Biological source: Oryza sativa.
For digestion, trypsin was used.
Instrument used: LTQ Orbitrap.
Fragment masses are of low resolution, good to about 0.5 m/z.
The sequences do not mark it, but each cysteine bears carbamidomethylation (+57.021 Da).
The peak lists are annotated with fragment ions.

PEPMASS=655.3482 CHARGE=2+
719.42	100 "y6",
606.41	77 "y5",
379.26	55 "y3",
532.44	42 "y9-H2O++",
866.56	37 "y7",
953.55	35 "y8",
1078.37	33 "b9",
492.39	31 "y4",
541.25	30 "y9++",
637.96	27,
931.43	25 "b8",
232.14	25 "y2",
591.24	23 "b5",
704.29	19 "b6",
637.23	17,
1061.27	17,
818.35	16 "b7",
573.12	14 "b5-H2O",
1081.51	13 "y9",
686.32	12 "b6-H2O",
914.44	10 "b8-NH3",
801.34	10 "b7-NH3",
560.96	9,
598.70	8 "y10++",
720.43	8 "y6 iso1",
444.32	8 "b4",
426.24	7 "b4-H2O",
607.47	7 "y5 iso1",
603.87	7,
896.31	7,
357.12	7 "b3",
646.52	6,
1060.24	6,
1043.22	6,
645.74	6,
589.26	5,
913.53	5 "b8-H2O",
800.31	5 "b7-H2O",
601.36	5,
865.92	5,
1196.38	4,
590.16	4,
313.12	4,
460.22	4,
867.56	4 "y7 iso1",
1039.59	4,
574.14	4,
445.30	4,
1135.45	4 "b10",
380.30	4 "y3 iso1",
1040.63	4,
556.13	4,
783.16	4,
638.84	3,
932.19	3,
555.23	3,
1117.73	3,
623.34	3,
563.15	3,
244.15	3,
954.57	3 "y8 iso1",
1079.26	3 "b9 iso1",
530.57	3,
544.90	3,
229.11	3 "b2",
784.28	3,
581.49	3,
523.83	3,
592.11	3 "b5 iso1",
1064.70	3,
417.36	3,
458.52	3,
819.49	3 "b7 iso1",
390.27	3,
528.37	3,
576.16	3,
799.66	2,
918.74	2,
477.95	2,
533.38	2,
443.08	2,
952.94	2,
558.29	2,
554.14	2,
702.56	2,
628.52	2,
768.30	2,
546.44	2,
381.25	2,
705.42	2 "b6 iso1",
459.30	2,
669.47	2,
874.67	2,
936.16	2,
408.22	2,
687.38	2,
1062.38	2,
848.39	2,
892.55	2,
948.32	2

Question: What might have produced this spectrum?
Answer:
1. LDQSFINLFGR 0.99

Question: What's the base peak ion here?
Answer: The signal at m/z 719.42 is annotated y6: the last 6 residues (INLFGR), charge 1+.